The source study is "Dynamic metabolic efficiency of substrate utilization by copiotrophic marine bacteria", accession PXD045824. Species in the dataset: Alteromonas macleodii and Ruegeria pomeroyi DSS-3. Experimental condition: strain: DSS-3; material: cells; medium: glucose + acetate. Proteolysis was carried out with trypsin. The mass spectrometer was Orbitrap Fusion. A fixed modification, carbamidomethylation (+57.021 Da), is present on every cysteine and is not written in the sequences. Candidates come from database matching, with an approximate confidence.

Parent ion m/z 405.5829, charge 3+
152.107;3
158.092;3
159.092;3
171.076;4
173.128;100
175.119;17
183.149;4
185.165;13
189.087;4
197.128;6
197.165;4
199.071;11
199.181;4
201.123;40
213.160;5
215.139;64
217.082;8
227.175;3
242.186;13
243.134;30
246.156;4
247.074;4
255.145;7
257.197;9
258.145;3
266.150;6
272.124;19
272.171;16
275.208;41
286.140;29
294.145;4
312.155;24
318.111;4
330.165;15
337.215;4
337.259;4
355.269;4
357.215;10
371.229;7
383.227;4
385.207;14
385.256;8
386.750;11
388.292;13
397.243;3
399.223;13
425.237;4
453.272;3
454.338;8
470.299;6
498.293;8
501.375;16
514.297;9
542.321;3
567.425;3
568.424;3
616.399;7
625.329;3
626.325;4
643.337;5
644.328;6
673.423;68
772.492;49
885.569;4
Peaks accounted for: 275.208 -> y2 +KK, 388.292 -> y3 +I, 501.375 -> y4 +L, 616.399 -> y5 +D, 673.423 -> y6 +G, 337.215 -> y6++, 772.492 -> y7 +V, 386.750 -> y7++, 885.569 -> y8 +L, 243.134 -> b2 +LE, 330.165 -> b3 +S, 542.321 -> b5 +LV, 257.197 -> y2-H2O, 312.155 -> b3-H2O, 425.237 -> b4-H2O, 215.139 -> a2, 173.128 -> int SL-CO, 185.165 -> int LV-CO, 189.087 -> int ES-CO, 199.071 -> int ES-H2O, 199.181 -> int LI-CO, 201.123 -> int SL, 213.160 -> int LV, 217.082 -> int ES, 227.175 -> int LI, 242.186 -> int IK, 272.124 -> int VGD, 286.140 -> int GDL, 355.269 -> int LIK, 357.215 -> int SLVG, 385.207 -> int LVGD, 399.223 -> int GDLI, 470.299 -> int DLIK
Possible identities:
  LESLVGDLIKK [firm, 99%]
Mods: none
Formula: C55H99N13O17
Theoretical neutral mass: 1213.7282 Da
Error: -1.1 ppm
Cleavages seen: 8 of 10
Order not shown by the fragments: L1-E2